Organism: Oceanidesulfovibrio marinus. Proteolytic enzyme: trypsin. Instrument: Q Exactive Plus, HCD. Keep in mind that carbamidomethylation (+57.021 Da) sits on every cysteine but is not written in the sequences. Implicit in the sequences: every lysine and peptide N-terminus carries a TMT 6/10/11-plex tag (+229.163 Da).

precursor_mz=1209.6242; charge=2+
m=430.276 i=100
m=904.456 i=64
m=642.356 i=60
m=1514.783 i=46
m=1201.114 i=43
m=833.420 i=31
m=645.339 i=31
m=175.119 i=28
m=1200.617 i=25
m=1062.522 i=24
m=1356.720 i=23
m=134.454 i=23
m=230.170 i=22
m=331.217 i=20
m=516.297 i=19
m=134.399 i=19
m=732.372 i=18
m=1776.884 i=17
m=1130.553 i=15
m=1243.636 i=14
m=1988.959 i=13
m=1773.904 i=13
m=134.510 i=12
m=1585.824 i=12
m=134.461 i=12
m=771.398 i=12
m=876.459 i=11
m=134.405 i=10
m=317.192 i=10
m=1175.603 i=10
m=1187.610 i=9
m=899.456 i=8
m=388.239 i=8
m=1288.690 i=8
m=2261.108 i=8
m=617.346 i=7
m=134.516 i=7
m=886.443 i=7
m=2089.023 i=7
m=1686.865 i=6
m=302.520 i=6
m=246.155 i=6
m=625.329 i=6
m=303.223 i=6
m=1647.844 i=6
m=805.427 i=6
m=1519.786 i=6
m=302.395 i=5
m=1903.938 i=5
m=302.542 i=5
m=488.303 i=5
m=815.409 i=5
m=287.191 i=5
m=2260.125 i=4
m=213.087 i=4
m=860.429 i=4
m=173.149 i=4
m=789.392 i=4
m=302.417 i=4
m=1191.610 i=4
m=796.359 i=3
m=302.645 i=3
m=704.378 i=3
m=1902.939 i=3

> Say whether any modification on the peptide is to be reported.
None to report.

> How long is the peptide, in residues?
20 residues.

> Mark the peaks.
y1 = 175.119, internal PD = 213.087, intact tag = 230.170, y2 = 246.155, a1 = 303.223, y3 = 317.192, b1 = 331.217, b2 = 388.239, y4 = 430.276, a3 = 488.303, b3 = 516.297, a4 = 617.346, y6-NH3 = 625.329, y6 = 642.356, b4 = 645.339, a5 = 704.378, b5 = 732.372, y7 = 771.398, a6 = 805.427, b6-H2O = 815.409, b6 = 833.420, a7 = 876.459, b7-H2O = 886.443, y8 = 899.456, b7 = 904.456, y9 = 1062.522, b9 = 1130.553, y10 = 1175.603, parent-H2O 2+ = 1200.617, parent-NH3 2+ = 1201.114, b10 = 1243.636, y11 = 1288.690, b11 = 1356.720, y13 = 1514.783, b12 = 1519.786, y14 = 1585.824, b13 = 1647.844, y15 = 1686.865, y16 = 1773.904, b14 = 1776.884, y17 = 1902.939, y17 M+1 = 1903.938, b16 = 1988.959

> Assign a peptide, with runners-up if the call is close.
1. TGQESTAPELIYQEPDLAAR (prob. 99%)

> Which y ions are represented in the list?
y1, y2, y3, y4, y6, y7, y8, y9, y10, y11, y13, y14, y15, y16 and y17.